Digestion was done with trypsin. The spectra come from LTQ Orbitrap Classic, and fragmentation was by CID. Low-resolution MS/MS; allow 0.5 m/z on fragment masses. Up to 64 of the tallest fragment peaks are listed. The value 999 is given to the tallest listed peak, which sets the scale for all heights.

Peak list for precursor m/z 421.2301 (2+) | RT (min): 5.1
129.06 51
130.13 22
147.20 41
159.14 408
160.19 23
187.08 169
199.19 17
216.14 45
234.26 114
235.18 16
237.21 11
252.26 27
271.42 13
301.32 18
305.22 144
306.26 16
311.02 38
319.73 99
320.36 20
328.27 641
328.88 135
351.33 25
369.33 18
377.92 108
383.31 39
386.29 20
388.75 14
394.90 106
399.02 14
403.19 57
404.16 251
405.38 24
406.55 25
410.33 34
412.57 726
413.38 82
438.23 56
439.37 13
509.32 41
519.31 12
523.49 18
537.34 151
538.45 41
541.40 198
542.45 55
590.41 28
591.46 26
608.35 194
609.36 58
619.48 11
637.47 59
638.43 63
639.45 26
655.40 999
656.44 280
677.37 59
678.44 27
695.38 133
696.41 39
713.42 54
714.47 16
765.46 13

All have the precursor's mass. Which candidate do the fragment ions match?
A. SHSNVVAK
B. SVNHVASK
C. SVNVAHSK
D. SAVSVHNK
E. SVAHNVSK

Answer: B

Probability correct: 99%
Marked peaks:
129.06 → y1-H2O+
147.20 → y1+
159.14 → a2+
187.08 → b2+
216.14 → y2-H2O+
234.26 → y2+
305.22 → y3+
328.27 → y6++
377.92 → y7++
386.29 → y4-H2O+
404.16 → y4+
412.57 → parent-H2O++
438.23 → b4+
439.37 → b4+ M+1
509.32 → a5+
519.31 → b5-H2O+
537.34 → b5+
538.45 → b5+ M+1
541.40 → y5+
542.45 → y5+ M+1
590.41 → b6-H2O+
608.35 → b6+
609.36 → b6+ M+1
637.47 → y6-H2O+
638.43 → y6-NH3+
639.45 → y6-NH3+ M+1
655.40 → y6+
656.44 → y6+ M+1
677.37 → b7-H2O+
695.38 → b7+
696.41 → b7+ M+1